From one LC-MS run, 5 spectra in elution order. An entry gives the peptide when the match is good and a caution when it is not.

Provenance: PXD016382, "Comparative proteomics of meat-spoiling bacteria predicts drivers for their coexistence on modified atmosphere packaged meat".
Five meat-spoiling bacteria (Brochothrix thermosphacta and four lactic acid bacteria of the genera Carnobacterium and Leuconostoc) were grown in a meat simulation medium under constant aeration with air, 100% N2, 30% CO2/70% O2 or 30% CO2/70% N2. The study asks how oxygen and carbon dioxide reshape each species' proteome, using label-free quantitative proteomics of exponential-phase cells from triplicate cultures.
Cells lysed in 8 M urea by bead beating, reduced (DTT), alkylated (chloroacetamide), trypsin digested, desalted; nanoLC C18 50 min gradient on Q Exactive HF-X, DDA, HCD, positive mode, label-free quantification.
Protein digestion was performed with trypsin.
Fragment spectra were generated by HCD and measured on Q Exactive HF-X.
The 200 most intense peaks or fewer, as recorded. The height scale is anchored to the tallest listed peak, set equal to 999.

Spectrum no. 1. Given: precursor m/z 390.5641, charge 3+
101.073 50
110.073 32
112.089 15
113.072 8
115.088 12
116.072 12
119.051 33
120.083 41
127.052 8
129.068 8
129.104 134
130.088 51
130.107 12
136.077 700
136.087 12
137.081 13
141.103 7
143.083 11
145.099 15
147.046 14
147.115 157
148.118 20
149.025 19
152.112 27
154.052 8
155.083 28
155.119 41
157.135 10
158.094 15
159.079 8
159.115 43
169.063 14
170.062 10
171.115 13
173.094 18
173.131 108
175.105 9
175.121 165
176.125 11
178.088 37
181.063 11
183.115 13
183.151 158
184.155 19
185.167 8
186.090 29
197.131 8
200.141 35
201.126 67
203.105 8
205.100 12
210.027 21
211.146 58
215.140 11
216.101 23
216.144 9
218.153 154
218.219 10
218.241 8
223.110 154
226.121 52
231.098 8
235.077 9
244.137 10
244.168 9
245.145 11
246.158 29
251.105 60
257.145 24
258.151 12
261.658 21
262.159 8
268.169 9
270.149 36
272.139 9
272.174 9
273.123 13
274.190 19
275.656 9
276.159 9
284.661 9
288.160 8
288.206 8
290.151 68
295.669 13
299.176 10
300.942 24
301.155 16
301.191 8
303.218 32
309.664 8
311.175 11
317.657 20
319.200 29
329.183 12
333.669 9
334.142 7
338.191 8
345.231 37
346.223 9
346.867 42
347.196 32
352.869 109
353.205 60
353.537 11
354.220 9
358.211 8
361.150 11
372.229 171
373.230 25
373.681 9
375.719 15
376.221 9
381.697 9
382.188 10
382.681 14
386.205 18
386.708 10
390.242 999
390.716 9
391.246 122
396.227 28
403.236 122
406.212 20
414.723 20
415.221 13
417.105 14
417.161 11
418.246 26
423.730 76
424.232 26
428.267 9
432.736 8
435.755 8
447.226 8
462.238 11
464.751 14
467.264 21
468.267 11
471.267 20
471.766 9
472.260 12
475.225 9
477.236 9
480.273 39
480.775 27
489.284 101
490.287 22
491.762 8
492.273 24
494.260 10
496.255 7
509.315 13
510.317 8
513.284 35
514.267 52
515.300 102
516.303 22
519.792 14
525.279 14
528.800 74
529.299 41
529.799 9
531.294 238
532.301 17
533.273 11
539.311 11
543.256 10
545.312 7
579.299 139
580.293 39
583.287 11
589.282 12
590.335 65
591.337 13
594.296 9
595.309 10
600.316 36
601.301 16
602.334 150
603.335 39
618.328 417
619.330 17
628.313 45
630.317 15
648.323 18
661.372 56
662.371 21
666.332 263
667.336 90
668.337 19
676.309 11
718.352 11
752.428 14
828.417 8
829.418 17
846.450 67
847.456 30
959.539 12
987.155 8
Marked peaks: 112.089 -> R-NH3 immonium | 158.094 -> y1-NH3 | 175.121 -> y1 | 176.125 -> y1 iso1 | 183.151 -> a2 | 184.155 -> a2 iso1 | 211.146 -> b2 | 272.139 -> y2-H2O | 273.123 -> y2-NH3 | 290.151 -> y2 | 352.869 -> y10(3+) | 353.205 -> y10(3+) iso1 | 353.537 -> y10(3+) iso2 | 414.723 -> y8-H2O(2+) | 415.221 -> y8-H2O(2+) iso1 | 423.730 -> y8(2+) | 424.232 -> y8(2+) iso1 | 471.267 -> y9-H2O(2+) | 471.766 -> y9-H2O(2+) iso1 | 480.273 -> y9(2+) | 480.775 -> y9(2+) iso1 | 489.284 -> b10-H2O(2+) | 519.792 -> y10-H2O(2+) | 528.800 -> y10(2+) | 529.299 -> y10(2+) iso1 | 529.799 -> y10(2+) iso2 | 846.450 -> y8 | 847.456 -> y8 iso1 | 959.539 -> y9
Potential peptides:
* LPLSANGKVDR: 60%
Likely also present: ISSM(ox)VAR, 2+, precursor 390.21. Ions: 201.126 -> b2 | 246.158 -> y2 | 288.160 -> b3 | 345.231 -> y3 | 579.299 -> y5 | 666.332 -> y6

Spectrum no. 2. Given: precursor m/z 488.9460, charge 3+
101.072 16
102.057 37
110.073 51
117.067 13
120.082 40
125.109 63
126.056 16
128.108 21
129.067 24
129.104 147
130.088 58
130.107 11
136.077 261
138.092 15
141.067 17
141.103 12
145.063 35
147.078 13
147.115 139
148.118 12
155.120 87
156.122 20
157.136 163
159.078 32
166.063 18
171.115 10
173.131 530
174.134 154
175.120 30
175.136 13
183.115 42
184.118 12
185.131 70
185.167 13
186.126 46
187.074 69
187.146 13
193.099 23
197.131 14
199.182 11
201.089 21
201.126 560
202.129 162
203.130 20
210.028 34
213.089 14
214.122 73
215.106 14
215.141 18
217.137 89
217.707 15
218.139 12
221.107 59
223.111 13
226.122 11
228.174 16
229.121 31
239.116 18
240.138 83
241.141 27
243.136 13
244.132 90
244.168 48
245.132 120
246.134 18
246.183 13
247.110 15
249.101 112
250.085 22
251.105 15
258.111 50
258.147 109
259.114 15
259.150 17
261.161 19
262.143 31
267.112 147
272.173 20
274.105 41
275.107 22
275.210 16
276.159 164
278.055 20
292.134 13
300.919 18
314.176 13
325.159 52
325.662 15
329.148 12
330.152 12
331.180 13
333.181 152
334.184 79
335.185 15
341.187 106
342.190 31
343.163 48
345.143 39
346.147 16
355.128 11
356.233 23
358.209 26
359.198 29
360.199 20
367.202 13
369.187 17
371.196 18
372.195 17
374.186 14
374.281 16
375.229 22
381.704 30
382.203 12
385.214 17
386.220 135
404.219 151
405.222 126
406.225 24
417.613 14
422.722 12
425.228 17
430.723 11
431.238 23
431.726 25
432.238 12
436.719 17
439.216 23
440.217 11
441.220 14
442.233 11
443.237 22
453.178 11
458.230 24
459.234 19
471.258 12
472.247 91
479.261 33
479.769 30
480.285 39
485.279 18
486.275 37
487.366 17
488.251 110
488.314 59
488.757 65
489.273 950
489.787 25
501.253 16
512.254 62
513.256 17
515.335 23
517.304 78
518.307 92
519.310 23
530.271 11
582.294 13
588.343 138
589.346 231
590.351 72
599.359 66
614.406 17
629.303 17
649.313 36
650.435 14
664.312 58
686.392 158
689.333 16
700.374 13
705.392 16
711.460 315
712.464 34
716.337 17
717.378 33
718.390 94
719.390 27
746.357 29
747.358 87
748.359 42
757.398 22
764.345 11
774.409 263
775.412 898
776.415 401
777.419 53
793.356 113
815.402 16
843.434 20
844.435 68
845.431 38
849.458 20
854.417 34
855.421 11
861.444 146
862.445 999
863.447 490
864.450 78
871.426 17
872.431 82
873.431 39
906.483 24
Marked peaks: nothing assigned
Potential peptides: no peptide assigned

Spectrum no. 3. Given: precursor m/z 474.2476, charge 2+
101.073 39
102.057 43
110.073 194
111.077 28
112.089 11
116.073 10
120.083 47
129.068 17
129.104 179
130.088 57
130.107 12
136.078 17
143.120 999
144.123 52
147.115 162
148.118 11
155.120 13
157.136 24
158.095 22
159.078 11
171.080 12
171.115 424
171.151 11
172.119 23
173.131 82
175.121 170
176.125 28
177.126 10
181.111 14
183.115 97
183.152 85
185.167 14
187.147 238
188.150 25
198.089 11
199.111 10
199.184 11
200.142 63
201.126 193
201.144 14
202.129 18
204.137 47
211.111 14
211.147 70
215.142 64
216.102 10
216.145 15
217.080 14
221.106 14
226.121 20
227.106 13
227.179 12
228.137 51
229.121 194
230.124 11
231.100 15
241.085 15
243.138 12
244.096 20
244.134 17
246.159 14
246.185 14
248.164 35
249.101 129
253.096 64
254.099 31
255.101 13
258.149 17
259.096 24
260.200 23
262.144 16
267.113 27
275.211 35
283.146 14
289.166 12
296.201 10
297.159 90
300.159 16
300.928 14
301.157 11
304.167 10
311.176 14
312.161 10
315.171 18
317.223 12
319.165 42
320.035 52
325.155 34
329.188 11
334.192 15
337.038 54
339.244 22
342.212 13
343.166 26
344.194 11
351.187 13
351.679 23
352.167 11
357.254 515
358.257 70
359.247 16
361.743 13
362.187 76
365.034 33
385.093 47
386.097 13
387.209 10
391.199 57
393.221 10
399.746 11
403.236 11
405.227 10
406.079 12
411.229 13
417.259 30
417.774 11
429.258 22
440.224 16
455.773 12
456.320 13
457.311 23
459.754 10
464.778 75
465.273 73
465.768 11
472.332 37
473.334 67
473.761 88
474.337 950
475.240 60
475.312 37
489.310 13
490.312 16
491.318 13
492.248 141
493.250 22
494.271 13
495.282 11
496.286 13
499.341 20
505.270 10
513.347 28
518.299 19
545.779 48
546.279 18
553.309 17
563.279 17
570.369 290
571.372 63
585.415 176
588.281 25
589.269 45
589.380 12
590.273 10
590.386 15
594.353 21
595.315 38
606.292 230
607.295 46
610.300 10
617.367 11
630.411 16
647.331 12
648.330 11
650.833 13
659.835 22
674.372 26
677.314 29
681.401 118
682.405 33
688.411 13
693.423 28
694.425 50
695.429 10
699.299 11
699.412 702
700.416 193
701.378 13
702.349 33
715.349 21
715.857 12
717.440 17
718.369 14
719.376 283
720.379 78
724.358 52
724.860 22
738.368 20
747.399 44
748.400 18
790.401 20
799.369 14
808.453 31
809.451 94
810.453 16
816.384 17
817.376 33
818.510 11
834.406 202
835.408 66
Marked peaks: 102.057 -> E immonium | 112.089 -> R-NH3 immonium | 158.095 -> y1-NH3 | 175.121 -> y1 | 176.125 -> y1 iso1 | 201.126 -> a2 | 202.129 -> a2 iso1 | 211.111 -> b2-H2O | 229.121 -> b2 | 230.124 -> b2 iso1 | 304.167 -> y2 | 351.187 -> y6-H2O(2+) | 351.679 -> y6-NH3(2+) | 391.199 -> y3 | 492.248 -> y4 | 493.250 -> y4 iso1 | 588.281 -> y5-H2O | 589.269 -> y5-NH3 | 590.273 -> y5-NH3 iso1 | 606.292 -> y5 | 607.295 -> y5 iso1 | 702.349 -> y6-NH3 | 719.376 -> y6 | 720.379 -> y6 iso1 | 817.376 -> y7-NH3 | 834.406 -> y7 | 835.408 -> y7 iso1
Potential peptides:
* LDLNTSER: 95%

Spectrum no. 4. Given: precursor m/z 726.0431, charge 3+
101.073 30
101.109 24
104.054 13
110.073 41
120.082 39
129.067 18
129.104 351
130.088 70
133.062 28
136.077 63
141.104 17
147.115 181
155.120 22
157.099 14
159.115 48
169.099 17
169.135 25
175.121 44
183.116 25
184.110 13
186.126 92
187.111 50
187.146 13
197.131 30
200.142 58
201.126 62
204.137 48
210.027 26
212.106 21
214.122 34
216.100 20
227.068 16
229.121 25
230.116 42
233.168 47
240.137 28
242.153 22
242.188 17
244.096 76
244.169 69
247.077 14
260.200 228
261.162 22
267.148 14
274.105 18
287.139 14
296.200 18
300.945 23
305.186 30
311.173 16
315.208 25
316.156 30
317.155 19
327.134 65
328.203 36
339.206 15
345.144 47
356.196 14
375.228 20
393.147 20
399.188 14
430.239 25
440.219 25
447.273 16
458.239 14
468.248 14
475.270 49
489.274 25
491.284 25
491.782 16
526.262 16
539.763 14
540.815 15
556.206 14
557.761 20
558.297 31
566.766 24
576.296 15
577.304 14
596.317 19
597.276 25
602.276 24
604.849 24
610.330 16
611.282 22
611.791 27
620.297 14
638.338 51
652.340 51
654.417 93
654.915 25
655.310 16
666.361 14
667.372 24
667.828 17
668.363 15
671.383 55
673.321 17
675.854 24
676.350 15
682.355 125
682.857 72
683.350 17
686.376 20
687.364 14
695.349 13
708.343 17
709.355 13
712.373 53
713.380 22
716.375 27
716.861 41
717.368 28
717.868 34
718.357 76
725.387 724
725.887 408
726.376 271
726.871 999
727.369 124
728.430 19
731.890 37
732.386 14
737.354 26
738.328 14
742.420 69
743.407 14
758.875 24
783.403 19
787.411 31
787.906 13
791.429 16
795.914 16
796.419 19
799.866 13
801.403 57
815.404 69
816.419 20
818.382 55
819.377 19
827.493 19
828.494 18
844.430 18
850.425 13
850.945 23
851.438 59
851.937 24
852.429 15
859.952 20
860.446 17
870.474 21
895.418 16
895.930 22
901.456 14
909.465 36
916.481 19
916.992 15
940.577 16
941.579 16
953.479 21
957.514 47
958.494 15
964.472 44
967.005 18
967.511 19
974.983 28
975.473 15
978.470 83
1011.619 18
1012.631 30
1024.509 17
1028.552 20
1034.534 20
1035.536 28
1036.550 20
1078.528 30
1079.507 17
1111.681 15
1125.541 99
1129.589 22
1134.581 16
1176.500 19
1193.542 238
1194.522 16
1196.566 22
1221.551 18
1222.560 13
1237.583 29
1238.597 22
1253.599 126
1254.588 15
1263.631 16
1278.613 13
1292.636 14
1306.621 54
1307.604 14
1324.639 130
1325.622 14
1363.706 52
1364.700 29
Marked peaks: 101.073 -> Q immonium | 110.073 -> H immonium | 120.082 -> F immonium | 175.121 -> y1 | 216.100 -> a2 | 227.068 -> b2-NH3 | 244.096 -> b2 | 327.134 -> b3-H2O | 345.144 -> b3 | 440.219 -> b4-H2O | 682.355 -> y11(2+) | 682.857 -> y11(2+) iso1 | 731.890 -> y12(2+) | 732.386 -> y12(2+) iso1 | 787.411 -> y13-NH3(2+) | 787.906 -> y13-NH3(2+) iso1 | 795.914 -> y13(2+) | 796.419 -> y13(2+) iso1 | 816.419 -> y6 | 850.425 -> b15-H2O(2+) | 850.945 -> y14-H2O(2+) | 851.438 -> y14-NH3(2+) | 851.937 -> y14-NH3(2+) iso1 | 859.952 -> y14(2+) | 860.446 -> y14(2+) iso1 | 953.479 -> y7 | 958.494 -> y16-NH3(2+) | 1024.509 -> y8 | 1134.581 -> b10-H2O | 1363.706 -> y11 | 1364.700 -> y11 iso1
Potential peptides:
* DQTLQQVPELAHTQQHFR: 90%
Likely also present: KAGAFYYYNDIK, 2+, precursor 726.87. Ions: 147.115 -> y1 | 200.142 -> b2 | 260.200 -> y2 | 328.203 -> b4 | 375.228 -> y3 | 475.270 -> b5 | 489.274 -> y4 | 638.338 -> b6 | 652.340 -> y5 | 801.403 -> b7 | 815.404 -> y6 | 964.472 -> b8 | 978.470 -> y7 | 1125.541 -> y8 | 1193.542 -> b10 | 1253.599 -> y10 | 1306.621 -> b11 | 1324.639 -> y11

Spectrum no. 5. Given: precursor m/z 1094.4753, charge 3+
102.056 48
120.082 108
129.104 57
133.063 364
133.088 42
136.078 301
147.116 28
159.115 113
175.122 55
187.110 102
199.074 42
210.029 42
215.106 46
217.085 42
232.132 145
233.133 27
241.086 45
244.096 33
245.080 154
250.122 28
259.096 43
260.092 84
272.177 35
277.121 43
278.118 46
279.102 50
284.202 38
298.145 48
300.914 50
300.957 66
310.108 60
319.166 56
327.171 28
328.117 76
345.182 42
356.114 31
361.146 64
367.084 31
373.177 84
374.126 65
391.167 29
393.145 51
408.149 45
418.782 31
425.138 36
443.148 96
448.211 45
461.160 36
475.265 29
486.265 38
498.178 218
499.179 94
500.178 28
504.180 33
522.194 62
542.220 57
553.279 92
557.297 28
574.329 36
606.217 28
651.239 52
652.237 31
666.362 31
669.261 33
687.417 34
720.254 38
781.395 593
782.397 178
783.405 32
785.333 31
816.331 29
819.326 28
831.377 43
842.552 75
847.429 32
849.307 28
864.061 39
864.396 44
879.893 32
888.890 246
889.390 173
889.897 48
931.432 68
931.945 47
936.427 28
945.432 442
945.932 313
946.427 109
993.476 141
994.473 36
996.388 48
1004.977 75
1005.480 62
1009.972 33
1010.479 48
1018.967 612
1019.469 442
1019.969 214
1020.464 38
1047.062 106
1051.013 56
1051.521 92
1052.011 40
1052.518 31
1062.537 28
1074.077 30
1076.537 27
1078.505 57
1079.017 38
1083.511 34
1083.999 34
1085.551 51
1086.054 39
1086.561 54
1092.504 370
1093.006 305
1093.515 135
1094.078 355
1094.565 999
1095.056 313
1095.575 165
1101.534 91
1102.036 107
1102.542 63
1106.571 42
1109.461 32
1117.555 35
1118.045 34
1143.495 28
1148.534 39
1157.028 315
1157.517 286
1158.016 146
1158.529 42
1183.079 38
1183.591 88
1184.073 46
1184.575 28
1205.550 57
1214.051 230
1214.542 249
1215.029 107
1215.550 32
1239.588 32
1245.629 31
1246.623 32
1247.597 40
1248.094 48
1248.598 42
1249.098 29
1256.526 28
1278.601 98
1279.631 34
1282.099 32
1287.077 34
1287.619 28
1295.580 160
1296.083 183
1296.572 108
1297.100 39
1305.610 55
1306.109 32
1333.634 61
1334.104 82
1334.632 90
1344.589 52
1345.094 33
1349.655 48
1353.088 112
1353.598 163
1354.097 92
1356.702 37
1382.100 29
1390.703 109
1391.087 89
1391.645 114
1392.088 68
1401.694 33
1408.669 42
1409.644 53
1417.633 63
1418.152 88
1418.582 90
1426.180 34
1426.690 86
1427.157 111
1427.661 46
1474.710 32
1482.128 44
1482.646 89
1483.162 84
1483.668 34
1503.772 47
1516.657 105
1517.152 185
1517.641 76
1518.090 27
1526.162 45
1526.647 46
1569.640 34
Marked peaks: 102.056 -> E immonium | 120.082 -> F immonium | 133.063 -> y1 | 136.078 -> Y immonium | 159.115 -> SV-CO internal | 187.110 -> SV internal | 199.074 -> ES-H2O internal | 215.106 -> y2-NH3 | 217.085 -> ES internal | 232.132 -> y2 | 233.133 -> y2 iso1 | 241.086 -> EE-H2O internal | 244.096 -> EN internal | 245.080 -> DE internal | 250.122 -> NY-CO internal | 259.096 -> EE internal | 277.121 -> FE internal | 278.118 -> NY internal | 279.102 -> YD internal | 319.166 -> y3 | 328.117 -> DPD internal | 356.114 -> DEE-H2O internal | 374.126 -> DEE internal | 391.167 -> FEN internal | 393.145 -> NYD internal | 408.149 -> YDE internal | 448.211 -> y4 | 461.160 -> DEES internal | 522.194 -> ENYD internal | 553.279 -> b5 | 666.362 -> b6 | 781.395 -> b7 | 782.397 -> b7 iso1 | 783.405 -> b7 iso2 | 831.377 -> b15(2+) | 879.893 -> b16-H2O(2+) | 888.890 -> b16(2+) | 889.390 -> b16(2+) iso1 | 889.897 -> b16(2+) iso2 | 936.427 -> b17-H2O(2+) | 945.432 -> b17(2+) | 945.932 -> b17(2+) iso1 | 946.427 -> b17(2+) iso2 | 993.476 -> b9 | 994.473 -> b9 iso1 | 1009.972 -> b18-H2O(2+) | 1010.479 -> b18-H2O(2+) iso1 | 1018.967 -> b18(2+) | 1019.469 -> b18(2+) iso1 | 1019.969 -> b18(2+) iso2 | 1020.464 -> b18(2+) iso3 | 1083.999 -> b19-NH3(2+) | 1092.504 -> b19(2+) | 1093.006 -> b19(2+) iso1 | 1093.515 -> b19(2+) iso2 | 1106.571 -> b10 | 1157.028 -> b20(2+) | 1214.051 -> b21(2+) | 1278.601 -> b12 | 1287.077 -> b22-NH3(2+) | 1295.580 -> b22(2+) | 1296.083 -> b22(2+) iso1 | 1344.589 -> b23-NH3(2+) | 1345.094 -> b23-NH3(2+) iso1 | 1353.088 -> b23(2+) | 1353.598 -> b23(2+) iso1 | 1354.097 -> b23(2+) iso2 | 1391.645 -> b13-H2O | 1409.644 -> b13 | 1482.128 -> b25(2+) | 1516.657 -> b26-H2O(2+) | 1517.152 -> b26-H2O(2+) iso1
Potential peptides:
* SPRPDIDPDLGDMHDDIFFENYDEESVN: 90%